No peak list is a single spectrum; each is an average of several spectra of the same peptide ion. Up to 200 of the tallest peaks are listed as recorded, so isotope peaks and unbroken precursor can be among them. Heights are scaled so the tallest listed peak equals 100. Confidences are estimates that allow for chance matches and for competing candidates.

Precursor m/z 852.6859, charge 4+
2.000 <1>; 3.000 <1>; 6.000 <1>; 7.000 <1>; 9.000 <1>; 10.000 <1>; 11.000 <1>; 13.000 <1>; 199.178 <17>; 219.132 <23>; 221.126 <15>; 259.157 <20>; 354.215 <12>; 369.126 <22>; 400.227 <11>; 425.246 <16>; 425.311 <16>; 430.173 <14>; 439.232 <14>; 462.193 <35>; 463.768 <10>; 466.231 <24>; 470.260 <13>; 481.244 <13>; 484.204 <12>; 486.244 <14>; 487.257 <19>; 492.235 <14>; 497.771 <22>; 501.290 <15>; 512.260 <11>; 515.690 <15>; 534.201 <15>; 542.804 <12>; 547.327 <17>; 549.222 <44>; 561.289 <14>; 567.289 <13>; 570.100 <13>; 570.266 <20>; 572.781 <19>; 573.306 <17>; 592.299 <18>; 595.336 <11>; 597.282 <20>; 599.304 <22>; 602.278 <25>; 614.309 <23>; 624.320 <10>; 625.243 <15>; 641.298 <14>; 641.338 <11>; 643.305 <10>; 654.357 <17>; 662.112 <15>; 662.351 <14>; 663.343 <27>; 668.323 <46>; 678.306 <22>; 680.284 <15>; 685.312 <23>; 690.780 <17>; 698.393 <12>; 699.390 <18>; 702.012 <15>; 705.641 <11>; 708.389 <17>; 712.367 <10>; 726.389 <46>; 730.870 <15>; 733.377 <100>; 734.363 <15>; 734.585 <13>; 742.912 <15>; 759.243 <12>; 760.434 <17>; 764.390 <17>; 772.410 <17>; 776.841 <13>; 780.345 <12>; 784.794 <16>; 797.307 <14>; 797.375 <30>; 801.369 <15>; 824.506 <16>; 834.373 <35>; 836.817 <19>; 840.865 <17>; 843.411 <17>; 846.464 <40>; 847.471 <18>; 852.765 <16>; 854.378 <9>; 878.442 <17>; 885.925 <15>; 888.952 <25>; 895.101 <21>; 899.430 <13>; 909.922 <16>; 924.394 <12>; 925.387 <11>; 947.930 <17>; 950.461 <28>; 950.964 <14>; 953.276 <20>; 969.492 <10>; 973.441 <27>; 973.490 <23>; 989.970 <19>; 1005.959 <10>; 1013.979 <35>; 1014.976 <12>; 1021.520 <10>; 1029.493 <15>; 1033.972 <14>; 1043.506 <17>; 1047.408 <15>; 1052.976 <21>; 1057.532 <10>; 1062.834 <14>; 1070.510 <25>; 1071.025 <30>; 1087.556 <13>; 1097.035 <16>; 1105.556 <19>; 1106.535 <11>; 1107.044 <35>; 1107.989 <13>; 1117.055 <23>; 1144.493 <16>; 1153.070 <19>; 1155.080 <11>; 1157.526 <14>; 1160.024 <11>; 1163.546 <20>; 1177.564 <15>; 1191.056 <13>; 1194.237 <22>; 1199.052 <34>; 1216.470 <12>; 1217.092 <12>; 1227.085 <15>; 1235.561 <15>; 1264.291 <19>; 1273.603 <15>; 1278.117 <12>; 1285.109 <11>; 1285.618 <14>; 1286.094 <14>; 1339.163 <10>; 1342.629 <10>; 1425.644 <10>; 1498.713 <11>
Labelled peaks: 199.178 -> a2, 561.289 -> y4, 662.351 -> y5, 698.393 -> a7, 708.389 -> b7-H2O, 726.389 -> b7, 733.377 -> y6, 846.464 -> y7, 847.471 -> y7 M+1, 973.490 -> b19^2+, 1013.979 -> y18^2+, 1043.506 -> b21-H2O^2+, 1070.510 -> y19^2+, 1071.025 -> y19^2+ M+1, 1097.035 -> y20-H2O^2+, 1117.055 -> b22^2+, 1163.546 -> y21^2+, 1199.052 -> y22^2+, 1217.092 -> b24^2+, 1285.109 -> y24^2+, 1285.618 -> y24^2+ M+1
Ranked matches:
  LIVDGDLITAADALEQGLHGTEAEEIATEWVK | probable
Formula: C150H239N37O53

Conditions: Species sampled: Zea mays. Fragmentation: CID.